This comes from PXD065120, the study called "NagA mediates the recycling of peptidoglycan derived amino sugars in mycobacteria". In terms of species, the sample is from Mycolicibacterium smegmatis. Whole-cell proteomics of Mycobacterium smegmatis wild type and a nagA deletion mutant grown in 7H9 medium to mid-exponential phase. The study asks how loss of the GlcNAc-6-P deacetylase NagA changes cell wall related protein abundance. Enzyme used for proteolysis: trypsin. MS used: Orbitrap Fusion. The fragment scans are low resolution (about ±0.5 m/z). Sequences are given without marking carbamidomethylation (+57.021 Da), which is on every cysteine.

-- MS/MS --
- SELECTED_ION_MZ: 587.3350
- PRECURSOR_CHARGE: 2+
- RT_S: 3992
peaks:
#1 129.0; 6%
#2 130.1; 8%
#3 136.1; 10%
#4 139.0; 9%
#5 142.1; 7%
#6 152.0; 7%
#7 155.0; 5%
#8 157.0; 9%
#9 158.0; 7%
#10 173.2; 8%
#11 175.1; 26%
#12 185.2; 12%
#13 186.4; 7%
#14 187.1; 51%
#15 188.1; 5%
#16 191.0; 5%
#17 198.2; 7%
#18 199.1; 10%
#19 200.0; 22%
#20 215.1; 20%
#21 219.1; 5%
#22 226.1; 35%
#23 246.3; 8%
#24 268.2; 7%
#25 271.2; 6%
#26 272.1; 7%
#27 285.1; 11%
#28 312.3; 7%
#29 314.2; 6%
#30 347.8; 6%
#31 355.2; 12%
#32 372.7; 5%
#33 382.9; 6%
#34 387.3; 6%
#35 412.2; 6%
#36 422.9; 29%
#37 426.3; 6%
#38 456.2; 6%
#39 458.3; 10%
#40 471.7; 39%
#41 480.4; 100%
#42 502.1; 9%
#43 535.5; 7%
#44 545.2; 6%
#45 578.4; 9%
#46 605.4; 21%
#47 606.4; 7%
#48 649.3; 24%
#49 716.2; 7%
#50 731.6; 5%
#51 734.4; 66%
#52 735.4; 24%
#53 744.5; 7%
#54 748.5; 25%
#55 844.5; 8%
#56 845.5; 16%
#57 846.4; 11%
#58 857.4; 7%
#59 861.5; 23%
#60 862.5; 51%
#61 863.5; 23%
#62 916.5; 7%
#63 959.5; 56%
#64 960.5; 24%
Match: LTPQEFAVLR, near certain, 99%
Molecular formula: C54H88N14O15; Calculated mass: 1172.6554 Da; Mass error: +0.1 ppm; Matched intensity: 57%; Bond coverage: 7 of 9; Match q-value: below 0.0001; Protein match: peptide-methionine (R)-S-oxide reductase (MSMEI_2715, I7FK99); Protein's organism: Mycolicibacterium smegmatis; Order taken from the database: L1-T2, V8-L9
Marked peaks: 175.1 (y1+); 187.1 (a2+); 215.1 (b2+); 271.2 (y2-NH3+); 312.3 (b3+); 387.3 (y3+); 412.2 (a4+); 422.9 (y7-H2O++); 458.3 (y4+); 480.4 (y8++); 578.4 (p-H2O++); 605.4 (y5+); 606.4 (y5+ M+1); 734.4 (y6+); 735.4 (y6+ M+1); 844.5 (y7-H2O+); 845.5 (y7-NH3+); 846.4 (y7-NH3+ M+1); 862.5 (y7+); 863.5 (y7+ M+1); 959.5 (y8+); 960.5 (y8+ M+1)